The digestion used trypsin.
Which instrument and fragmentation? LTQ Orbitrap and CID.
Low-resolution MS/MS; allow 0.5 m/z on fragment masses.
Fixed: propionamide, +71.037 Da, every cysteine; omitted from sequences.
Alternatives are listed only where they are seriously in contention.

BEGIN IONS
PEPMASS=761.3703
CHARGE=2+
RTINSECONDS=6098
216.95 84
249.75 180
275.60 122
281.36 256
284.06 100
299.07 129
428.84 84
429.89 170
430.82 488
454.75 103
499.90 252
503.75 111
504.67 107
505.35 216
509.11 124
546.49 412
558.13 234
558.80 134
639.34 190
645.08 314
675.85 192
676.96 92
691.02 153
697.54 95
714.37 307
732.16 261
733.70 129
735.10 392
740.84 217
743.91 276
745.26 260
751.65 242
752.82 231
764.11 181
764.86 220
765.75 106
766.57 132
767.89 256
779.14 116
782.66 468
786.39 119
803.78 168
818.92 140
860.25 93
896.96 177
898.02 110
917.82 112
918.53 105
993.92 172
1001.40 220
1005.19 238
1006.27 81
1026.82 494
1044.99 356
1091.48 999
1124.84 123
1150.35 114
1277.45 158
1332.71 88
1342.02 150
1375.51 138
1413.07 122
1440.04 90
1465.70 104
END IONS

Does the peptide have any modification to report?
No modification to report.

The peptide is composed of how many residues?
It contains 12 residues.

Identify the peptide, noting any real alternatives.
LMADPYWQELQK (95%)

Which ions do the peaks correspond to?
216.95 -> a2, 430.82 -> b4, 499.90 -> a5 or y4-NH3, 546.49 -> y8 2+, 639.34 -> y10 2+, 645.08 -> y5, 691.02 -> b6, 1005.19 -> b8, 1006.27 -> b8 M+1, 1091.48 -> y8, 1277.45 -> y10, 1375.51 -> b11

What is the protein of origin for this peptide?
ABC transporter substrate-binding protein (Defa_04420, A0ABQ0E5D5), residues 231 to 242.